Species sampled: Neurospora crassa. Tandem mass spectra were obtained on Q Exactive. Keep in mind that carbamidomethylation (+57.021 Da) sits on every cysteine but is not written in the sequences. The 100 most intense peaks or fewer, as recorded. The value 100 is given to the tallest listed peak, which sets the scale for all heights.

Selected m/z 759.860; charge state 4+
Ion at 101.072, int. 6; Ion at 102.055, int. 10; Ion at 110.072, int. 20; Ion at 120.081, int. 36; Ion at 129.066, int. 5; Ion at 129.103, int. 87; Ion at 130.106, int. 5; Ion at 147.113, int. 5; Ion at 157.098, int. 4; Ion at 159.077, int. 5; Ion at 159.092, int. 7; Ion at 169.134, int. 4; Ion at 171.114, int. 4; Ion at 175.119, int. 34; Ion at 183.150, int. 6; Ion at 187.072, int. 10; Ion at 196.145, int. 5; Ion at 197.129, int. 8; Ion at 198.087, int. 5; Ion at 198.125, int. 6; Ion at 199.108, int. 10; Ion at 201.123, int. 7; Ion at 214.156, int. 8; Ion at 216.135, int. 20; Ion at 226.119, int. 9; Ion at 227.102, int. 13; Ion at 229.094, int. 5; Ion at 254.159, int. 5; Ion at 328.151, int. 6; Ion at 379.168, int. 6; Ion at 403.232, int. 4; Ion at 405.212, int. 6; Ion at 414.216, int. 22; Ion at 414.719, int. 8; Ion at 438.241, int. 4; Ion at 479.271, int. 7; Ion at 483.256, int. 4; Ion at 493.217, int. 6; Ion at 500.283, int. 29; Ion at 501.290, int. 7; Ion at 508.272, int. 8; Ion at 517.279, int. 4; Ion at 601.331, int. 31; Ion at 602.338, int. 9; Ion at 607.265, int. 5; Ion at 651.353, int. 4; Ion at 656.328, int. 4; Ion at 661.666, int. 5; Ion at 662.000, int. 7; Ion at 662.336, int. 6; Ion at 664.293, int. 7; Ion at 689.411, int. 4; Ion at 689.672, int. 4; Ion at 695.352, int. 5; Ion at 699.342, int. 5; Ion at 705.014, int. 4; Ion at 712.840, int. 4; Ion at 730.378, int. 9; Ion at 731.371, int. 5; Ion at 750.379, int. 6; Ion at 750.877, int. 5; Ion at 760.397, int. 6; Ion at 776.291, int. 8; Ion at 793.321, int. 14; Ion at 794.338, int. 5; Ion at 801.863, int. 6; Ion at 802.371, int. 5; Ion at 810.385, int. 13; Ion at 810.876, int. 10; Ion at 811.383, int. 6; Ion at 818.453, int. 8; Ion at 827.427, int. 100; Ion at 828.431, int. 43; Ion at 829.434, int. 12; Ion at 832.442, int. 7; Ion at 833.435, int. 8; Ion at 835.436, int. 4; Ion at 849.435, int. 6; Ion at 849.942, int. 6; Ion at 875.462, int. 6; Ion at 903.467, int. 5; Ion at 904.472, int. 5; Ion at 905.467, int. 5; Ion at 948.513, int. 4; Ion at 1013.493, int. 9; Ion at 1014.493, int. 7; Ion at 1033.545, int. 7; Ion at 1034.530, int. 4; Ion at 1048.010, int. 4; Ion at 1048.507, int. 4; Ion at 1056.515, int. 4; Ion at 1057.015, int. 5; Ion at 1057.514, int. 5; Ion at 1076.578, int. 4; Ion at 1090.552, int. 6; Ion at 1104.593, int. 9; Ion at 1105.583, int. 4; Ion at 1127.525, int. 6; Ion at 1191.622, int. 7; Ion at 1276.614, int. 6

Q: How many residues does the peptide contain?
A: It has 29 residues.

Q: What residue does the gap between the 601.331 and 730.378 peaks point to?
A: The observed gap, 129.047, agrees with the residue mass of glutamate (E), 129.043.

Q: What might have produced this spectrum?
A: GVS(+79.97)PRPIEGTGASKPSGHNNGEPETPVER - secure, 99%

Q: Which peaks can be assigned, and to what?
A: 827.427 y7; 129.103 a2; 828.431 y7 isotope; 175.119 y1; 601.331 y5; 500.283 y4; 414.216 y7^2+; 110.072 imm. H; 216.135 int. SK; 227.102 int. EP; 810.385 y15^2+; 829.434 y7 2nd isotope; 199.108 int. TP; 187.072 int. EG; 810.876 y15^2+ isotope; 102.055 imm. E; 730.378 y6; 602.338 y5 isotope; 226.119 b3-98; 1013.493 y9; 1104.593 b12-98; 197.129 int. PV; 414.719 y7^2+ isotope; 818.453 b8-98; 501.290 y4 isotope; 1014.493 y9 isotope; 1033.545 b11-98; 1191.622 b13-98; 479.271 b5-98; 1127.525 y10; 405.212 y7-18^2+; 849.435 b18-98^2+; 875.462 b9-98; 801.863 y15-17^2+; 379.168 int. PSGH; 328.151 int. PET; 849.942 b18-98^2+ isotope; 101.072 int. GA-28; 811.383 y15^2+ 2nd isotope; 198.125 int. SK-18; 493.217 int. PSGHN; 129.066 int. GA; 802.371 y15-17^2+ isotope; 607.265 int. PSGHNN; 130.106 a2 isotope; 731.371 y6 isotope; 159.077 int. GT; 254.159 int. PR; 229.094 int. NN; 1105.583 b12-98 isotope; 403.232 y3; 438.241 b9-98^2+; 157.098 b2; 689.411 b7-98; 171.114 int. TP-28; 517.279 b11-98^2+; 169.134 int. PV-28; 483.256 y4-17

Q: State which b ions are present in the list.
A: b2.

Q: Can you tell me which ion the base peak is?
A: At m/z 827.427: y7, corresponding to the last 7 residues (PETPVER), charge 1+.